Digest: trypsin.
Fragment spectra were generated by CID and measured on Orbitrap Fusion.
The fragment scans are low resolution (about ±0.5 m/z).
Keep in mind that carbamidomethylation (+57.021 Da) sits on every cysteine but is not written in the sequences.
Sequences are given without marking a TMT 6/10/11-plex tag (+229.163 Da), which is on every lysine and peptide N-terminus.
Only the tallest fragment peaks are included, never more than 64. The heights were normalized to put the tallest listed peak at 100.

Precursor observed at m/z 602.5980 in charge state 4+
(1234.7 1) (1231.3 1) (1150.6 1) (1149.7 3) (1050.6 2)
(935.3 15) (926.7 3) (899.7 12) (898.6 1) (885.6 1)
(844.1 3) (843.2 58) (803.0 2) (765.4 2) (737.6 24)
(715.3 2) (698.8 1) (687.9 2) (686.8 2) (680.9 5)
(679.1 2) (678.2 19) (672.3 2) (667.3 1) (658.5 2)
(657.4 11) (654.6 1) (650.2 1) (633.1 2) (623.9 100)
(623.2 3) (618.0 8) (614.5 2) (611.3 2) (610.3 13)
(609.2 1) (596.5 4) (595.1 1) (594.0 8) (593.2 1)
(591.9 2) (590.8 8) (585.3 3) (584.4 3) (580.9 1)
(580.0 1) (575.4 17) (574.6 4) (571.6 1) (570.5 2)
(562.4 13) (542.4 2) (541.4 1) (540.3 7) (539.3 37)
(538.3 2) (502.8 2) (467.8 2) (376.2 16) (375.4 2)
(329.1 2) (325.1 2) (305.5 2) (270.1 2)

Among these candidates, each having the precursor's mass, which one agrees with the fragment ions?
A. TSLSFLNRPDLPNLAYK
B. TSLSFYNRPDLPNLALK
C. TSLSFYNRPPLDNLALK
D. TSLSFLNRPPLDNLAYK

Answer: A
Matched b and y ions by option: 15 for A, 3 for B, 3 for C and 13 for D.

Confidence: 0.99
Fragment assignments: 843.2 is b13 2+, 539.3 is y2, 737.6 is b11 2+, 376.2 is y1, 935.3 is b15 2+, 610.3 is y3, 899.7 is b14 2+, 540.3 is y2 iso1, 680.9 is b10 2+, 623.2 is b9 2+, 611.3 is y3 iso1, 270.1 is y2 2+